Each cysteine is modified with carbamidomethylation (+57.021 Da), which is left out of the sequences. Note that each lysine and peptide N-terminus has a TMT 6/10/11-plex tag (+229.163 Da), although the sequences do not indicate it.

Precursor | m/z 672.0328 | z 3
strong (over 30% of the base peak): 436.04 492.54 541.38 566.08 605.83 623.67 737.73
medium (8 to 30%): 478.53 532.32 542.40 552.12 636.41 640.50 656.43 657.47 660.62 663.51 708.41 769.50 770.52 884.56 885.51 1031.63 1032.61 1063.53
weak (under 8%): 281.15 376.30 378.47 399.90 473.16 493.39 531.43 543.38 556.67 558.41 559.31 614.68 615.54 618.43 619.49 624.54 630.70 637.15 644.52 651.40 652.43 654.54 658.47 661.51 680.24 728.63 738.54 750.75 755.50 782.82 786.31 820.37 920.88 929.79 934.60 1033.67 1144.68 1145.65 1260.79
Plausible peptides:
- SLTSHDLFDIDPVVAR - confident
Modified residues: only the fixed ones; Formula: C87[13C]4H145N22[15N]O28; Monoisotopic mass: 2013.0734 Da; Explained intensity: 54%; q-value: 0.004; Measured neutral mass: 2013.077 Da; Specificity: one end was not made by the enzyme; Order not fixed by the main ion series: S1-T3, P12-R16
Ion assignments:
b9(2+) 623.67
b6(2+) 436.04
b7(2+) 492.54
b11(2+) 737.73
y5 541.38
b8(2+) 566.08
y6 656.43
y8 884.56
y9 1031.63
y7 769.50
b4 618.43
b5 755.50
y10 1144.68
b3 531.43

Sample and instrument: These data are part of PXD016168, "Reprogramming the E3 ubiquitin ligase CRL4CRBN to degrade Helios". Sampled organism(s): Homo sapiens. The enzyme used for digestion was trypsin. Setup: Orbitrap Fusion Lumos, CID. MS2 resolution: low (0.5 m/z tolerance).